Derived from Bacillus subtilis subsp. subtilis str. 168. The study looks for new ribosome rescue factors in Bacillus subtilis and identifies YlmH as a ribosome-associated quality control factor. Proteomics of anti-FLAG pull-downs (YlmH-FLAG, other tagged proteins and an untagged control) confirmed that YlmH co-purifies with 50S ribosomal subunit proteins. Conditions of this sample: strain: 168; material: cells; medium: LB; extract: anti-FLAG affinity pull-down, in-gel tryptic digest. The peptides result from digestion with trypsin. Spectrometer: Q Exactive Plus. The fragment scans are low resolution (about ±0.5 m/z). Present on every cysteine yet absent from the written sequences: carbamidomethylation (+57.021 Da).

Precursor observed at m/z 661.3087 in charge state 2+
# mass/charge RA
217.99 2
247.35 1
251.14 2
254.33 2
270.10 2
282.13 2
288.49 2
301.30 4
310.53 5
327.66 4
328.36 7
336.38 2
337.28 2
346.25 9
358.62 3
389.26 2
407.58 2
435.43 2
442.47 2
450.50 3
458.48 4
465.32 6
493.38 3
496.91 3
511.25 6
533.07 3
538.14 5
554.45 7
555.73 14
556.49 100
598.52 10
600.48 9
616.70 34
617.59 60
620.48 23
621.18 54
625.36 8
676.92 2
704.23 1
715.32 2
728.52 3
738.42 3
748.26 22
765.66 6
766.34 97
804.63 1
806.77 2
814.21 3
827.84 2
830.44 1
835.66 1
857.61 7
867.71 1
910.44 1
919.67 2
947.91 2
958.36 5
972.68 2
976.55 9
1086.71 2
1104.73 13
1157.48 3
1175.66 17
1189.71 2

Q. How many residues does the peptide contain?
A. Length: 12 residues.

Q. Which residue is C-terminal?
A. Residue: glutamine (Q).

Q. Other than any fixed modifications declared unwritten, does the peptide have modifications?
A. Negative.

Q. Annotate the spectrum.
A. {"346.25": "y3 +QAQ", "556.49": "y5 +PI", "728.52": "y7 +AT", "857.61": "y8 +E", "336.38": "b3 +MGF", "465.32": "b4 +E", "766.34": "b7 +EAT", "976.55": "b9 +PI", "1104.73": "b10 +Q", "1175.66": "b11 +A", "328.36": "y3-H2O", "442.47": "y4-NH3", "748.26": "b7-H2O", "1086.71": "b10-H2O", "738.42": "a7"}

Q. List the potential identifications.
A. MGFEEATPIQAQ
Estimated confidence: 0.99
Alternatives: none found